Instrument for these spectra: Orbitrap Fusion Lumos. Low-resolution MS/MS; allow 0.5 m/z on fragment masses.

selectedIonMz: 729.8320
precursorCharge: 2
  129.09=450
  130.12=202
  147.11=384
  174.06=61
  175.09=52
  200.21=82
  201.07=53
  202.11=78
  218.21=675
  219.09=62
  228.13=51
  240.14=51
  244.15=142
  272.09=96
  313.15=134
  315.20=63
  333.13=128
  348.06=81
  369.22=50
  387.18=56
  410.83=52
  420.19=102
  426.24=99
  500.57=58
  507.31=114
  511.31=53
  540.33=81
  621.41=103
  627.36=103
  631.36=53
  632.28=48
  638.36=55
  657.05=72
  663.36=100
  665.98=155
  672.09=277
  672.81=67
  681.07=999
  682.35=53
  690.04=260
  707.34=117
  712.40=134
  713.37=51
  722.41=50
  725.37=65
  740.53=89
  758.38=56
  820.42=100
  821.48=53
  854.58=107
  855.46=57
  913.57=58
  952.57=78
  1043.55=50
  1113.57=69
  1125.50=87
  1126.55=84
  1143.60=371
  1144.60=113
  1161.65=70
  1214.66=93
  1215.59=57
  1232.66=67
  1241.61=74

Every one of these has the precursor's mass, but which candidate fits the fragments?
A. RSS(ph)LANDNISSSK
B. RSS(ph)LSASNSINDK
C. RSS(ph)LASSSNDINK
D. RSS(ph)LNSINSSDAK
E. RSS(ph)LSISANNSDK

The answer is D.

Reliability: 95%
Other contenders: RS(ph)SLNSINSSDAK 5%
Interpreted peaks (best match): 129.09 (a1) | 147.11 (y1) | 200.21 (y2-18) | 218.21 (y2) | 244.15 (b2) | 313.15 (b3-98) | 315.20 (y3-18) | 333.13 (y3) | 420.19 (y4) | 426.24 (b4-98) | 507.31 (y5) | 540.33 (b5-98) | 627.36 (b6-98) | 638.36 (b5) | 681.07 (p-98(2+)) | 707.34 (b6-18) | 725.37 (b6) | 740.53 (b7-98) | 820.42 (b7-18) | 854.58 (b8-98) | 855.46 (b8-98 isotope) | 952.57 (b8) | 1143.60 (b11-98) | 1144.60 (b11-98 isotope) | 1214.66 (b12-98) | 1241.61 (b11)